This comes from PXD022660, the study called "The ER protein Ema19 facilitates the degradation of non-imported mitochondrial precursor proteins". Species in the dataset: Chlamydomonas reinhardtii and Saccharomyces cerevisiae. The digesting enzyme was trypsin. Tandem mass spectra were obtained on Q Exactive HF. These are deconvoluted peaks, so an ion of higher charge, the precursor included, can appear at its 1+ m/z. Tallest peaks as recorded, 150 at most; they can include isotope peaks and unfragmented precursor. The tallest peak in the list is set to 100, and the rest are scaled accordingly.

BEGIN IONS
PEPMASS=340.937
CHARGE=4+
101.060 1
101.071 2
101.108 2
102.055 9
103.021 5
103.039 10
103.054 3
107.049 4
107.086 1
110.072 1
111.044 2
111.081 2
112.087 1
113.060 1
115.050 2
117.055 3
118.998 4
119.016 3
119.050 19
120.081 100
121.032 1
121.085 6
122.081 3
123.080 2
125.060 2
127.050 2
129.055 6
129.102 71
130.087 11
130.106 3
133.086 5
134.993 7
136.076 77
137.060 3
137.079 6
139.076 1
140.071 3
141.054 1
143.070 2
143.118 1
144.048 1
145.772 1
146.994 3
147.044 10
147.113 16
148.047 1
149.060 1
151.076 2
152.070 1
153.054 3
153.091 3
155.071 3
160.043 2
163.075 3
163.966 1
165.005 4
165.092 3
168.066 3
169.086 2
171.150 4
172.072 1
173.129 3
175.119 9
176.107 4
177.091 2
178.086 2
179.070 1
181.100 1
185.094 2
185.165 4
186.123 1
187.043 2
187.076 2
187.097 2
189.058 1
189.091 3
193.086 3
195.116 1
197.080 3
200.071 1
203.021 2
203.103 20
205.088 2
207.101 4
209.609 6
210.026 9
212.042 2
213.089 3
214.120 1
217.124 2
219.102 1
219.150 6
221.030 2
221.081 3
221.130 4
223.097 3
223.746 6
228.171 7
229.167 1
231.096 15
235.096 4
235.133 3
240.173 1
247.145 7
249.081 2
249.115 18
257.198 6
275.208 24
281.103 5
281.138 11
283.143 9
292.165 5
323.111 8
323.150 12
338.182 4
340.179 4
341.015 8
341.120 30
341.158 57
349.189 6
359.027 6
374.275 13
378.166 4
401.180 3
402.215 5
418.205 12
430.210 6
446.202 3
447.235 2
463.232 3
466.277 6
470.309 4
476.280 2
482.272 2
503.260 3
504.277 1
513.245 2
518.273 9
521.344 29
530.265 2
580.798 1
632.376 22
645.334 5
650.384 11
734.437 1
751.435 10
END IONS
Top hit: YKGNFTEFVKK (prob. 99%)
Formula: C65H97N15O17
Explained intensity: 44%
Organism: Saccharomyces cerevisiae
Neutral mass: 1359.719 Da
Annotated peaks: F immonium at 120.081, Y immonium at 136.076, y(1)-H2O at 129.102, y(4) at 521.344, y(2) at 275.208, y(5)-H2O at 632.376, y(1) at 147.113, y(3) at 374.275, y(1)-NH3 at 130.087, y(5) at 650.384, y(6) at 751.435, E immonium at 102.055, F immonium 13C at 121.085, y(2)-H2O at 257.198, b(3) at 349.189, Y immonium 13C at 137.079, b(2) at 292.165, y(8) 3+ at 338.182, internal-FTE at 378.166, b(4) at 463.232, y(1)-H2O 13C at 130.106, b(4)-NH3 at 446.202, internal-KGNF at 447.235, K immonium at 101.108